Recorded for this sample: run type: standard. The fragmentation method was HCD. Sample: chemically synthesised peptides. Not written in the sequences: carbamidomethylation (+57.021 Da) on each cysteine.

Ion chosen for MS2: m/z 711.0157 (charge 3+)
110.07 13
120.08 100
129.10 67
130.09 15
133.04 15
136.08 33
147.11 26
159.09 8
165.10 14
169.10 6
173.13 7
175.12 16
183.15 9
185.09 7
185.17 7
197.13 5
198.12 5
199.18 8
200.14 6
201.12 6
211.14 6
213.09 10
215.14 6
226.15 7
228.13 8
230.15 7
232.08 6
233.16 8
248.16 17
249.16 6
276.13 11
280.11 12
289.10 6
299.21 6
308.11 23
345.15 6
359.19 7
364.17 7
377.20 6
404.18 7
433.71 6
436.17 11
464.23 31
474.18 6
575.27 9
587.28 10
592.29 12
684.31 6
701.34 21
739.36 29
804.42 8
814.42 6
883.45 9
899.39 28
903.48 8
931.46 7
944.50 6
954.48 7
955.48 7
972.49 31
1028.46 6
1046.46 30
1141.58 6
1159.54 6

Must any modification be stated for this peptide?
Negative.

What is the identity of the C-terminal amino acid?
It is lysine (K).

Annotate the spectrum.
imm(F) = 120.08, y1-H2O = 129.10, y1-NH3 = 130.09, imm(C(cam)) = 133.04, y1 = 147.11, internal-LS-CO = 173.13, internal-NL-CO = 200.14, internal-LS = 201.12, b2-NH3 = 211.14, internal-NL = 228.13, y2-H2O = 230.15, internal-AC = 232.08, y2 = 248.16, internal-FQ = 276.13, internal-FC-CO = 280.11, internal-CQ = 289.10, b3 = 299.21, internal-FC = 308.11, y3-H2O = 359.19, y3 = 377.20, internal-CFQ = 436.17, y4 = 464.23, y5-NH3 = 575.27, y5 = 592.29, b6-NH3 = 684.31, b6 = 701.34, y6 = 739.36, b7 = 814.42, b8-H2O = 883.45, y7 = 899.39, a9 = 944.50, b9-H2O = 954.48, b9-H2O isotope = 955.48, b9 = 972.49, y8 = 1046.46, y9 = 1159.54

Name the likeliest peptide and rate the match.
KVACQNLSAIFCFQSETK
Probability: 0.99

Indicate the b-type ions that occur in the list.
b3, b6, b7 and b9.